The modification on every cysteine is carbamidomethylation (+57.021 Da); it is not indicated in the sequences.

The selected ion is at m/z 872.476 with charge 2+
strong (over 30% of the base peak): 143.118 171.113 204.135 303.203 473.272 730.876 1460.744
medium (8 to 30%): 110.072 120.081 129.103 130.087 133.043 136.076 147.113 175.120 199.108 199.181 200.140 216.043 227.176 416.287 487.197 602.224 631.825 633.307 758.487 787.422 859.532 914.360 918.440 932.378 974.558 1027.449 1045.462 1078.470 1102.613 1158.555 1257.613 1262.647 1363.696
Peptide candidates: {"GILPTCQDTGTAIIVGK": "90%"}
Modified residues: only the fixed ones
Elemental formula: C75H130N20O25S
Explained intensity: 68%
Cleavages seen: 11 of 16
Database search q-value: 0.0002
Neutral mass: 1742.937 Da
Order not fixed by the main ion series: G1-I2, T9-I13
Assignments: 129.103: y_1-H2O; 130.087: y_1-NH3; 133.043: imm. C(cam); 143.118: a_2; 147.113: y_1; 171.113: b_2; 199.108: internal PT; 199.181: internal IL-CO; 204.135: y_2; 227.176: internal IL; 303.203: y_3; 416.287: y_4; 487.197: internal PTCQ; 602.224: internal PTCQD; 631.825: y_12²⁺; 730.876: y_14²⁺; 787.422: y_15²⁺; 859.532: y_9; 974.558: y_10; 1102.613: y_11; 1262.647: y_12; 1363.696: y_13; 1460.744: y_14

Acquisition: The enzyme used for digestion was trypsin. How were the spectra acquired? On Orbitrap Fusion Lumos, using HCD.